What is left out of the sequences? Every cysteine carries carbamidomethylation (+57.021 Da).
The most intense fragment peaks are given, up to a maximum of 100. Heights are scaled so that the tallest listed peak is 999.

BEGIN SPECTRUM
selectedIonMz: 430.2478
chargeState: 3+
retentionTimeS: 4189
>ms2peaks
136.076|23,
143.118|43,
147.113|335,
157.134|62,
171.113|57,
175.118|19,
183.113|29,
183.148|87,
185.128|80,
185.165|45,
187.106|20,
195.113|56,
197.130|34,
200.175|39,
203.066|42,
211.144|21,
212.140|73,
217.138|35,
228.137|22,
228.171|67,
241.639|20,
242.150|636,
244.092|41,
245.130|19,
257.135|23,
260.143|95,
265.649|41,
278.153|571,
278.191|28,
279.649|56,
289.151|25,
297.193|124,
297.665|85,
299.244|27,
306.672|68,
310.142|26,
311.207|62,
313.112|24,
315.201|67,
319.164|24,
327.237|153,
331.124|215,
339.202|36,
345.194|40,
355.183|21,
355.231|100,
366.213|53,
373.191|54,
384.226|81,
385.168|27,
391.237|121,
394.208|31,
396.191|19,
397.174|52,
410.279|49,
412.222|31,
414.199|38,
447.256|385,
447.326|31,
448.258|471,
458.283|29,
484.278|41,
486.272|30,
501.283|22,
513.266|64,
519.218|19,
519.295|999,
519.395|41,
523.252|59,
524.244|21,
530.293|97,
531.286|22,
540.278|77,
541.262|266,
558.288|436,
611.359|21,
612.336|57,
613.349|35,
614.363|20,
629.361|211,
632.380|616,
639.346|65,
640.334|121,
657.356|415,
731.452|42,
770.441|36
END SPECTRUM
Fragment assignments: int GL-CO (143.118); y1+ (147.113); int IA-CO (157.134); int GL (171.113); int IA (185.128); int VS (187.106); a2+ (200.175); int SD (203.066); b2-NH3+ (211.144); int LM-CO (217.138); b2+ (228.171); int IAG (242.150); int DQ (244.092); int LM (245.130); y2-H2O+ (260.143); y2+ (278.153); b5++ (279.649); b3-H2O+ (297.193); int SDQ-H2O (313.112); b3+ (315.201); int SDQ (331.124); int IAGL (355.231); int AGLM (373.191); y3+ (391.237); b4-H2O+ (412.222); y4+ (448.258); y5+ (519.295); a5+ (530.293); y10++ (531.286); b5-H2O+ (540.278); b5-NH3+ (541.262); b5+ (558.288); a6+ (629.361); y6+ (632.380); b6-H2O+ (639.346); b6-NH3+ (640.334); b6+ (657.356); y7+ (731.452); b7+ (770.441)
Ranking: {"KVSDQVIAGLMK": "99%"}
PTMs: none | Elemental formula: C56H101N15O17S | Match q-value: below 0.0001 | Protein match: Glutamate and aspartate transporter subunit periplasmic-binding component of ABC superfamily (gltI, Q1LRE1) | Position in protein: 244-255 | Species: Cupriavidus metallidurans | Precursor neutral mass: 1287.722 Da

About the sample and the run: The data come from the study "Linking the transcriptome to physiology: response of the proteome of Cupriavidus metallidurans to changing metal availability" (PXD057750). The sample was obtained from Cupriavidus metallidurans CH34. Proteins were cut into peptides with trypsin. Acquisition: HCD on Orbitrap Exploris 480.